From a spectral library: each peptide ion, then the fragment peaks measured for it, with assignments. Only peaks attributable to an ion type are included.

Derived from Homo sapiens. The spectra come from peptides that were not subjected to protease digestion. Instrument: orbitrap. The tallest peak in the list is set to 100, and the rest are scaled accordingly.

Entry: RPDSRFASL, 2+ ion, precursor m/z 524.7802
  86.097 10 (immonium L/I)
  120.081 2 (immonium F)
  132.102 3 (y1)
  219.134 2 (y2)
  254.161 2 (b2)
  369.188 4 (b3)
  515.775 3 (prec-18^2)
  612.320 1 (b5)
  680.372 9 (y6)
  742.361 2 (b6-17)
  795.399 1 (y7)
  813.396 2 (b7-17)
  889.464 2 (a8)
  892.452 5 (y8)
  917.456 6 (b8)
  1048.552 100 (prec)
Probability: 0.99

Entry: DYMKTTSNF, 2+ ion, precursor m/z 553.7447
  120.081 100 (immonium F)
  136.076 36 (immonium Y)
  166.087 17 (y1)
  185.093 5 (internal TT-18)
  203.103 3 (internal TT)
  251.103 66 (a2)
  260.144 8 (internal MK)
  279.099 15 (b2)
  280.130 2 (y2)
  361.191 3 (internal MKT)
  414.191 7 (b7^2)
  621.273 2 (b5-18)
  639.282 3 (b5)
  680.328 6 (y6-17)
  697.339 4 (y6)
  809.357 2 (b7-18)
  811.367 2 (y7-17)
  827.374 8 (b7)
  828.389 6 (y7)
Probability: 0.99